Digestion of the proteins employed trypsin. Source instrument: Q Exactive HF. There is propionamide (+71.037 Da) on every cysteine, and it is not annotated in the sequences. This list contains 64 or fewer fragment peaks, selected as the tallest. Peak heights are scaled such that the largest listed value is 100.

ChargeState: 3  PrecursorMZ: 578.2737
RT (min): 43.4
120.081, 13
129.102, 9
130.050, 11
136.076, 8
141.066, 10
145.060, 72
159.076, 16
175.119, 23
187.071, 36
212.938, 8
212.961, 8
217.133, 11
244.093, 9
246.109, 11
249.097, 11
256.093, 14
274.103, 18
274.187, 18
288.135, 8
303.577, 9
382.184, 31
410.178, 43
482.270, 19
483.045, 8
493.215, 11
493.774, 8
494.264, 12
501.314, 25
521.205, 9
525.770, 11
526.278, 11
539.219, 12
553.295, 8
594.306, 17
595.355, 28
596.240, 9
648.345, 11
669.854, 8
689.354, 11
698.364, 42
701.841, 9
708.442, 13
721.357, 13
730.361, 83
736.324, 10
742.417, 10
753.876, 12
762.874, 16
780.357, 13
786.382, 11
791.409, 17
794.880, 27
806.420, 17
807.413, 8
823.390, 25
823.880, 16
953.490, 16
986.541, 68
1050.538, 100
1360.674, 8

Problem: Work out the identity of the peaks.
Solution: 120.081 = imm. F | 141.066 = GT-H2O internal | 145.060 = b2+ | 159.076 = GT internal | 175.119 = y1+ | 187.071 = GE internal | 244.093 = GEG internal | 246.109 = a3+ | 256.093 = b3-H2O+ | 274.103 = b3+ | 274.187 = y2+ | 382.184 = HPF internal | 410.178 = GSQH internal | 493.774 = y9-CH4SO++ | 501.314 = y4+ | 525.770 = y9++ | 594.306 = y10++ | 648.345 = y5+ | 698.364 = y13-CH4SO++ | 701.841 = y12++ | 721.357 = y13-H2O++ | 730.361 = y13++ | 742.417 = y7-CH4SO+ | 794.880 = y14++ | 806.420 = y7+ | 823.390 = y15++ | 953.490 = y8+ | 986.541 = y9-CH4SO+ | 1050.538 = y9+

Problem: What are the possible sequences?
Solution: SGEGSQHPFGTM(+15.99)NIVR 99%

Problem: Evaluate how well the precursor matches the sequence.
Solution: Error -0.3 ppm vs. calculated m/z 578.2739.

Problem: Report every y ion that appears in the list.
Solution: y1, y2, y4, y5, y7, y8, y9, y10, y12, y13, y14 and y15.

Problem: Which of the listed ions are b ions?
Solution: b2 and b3.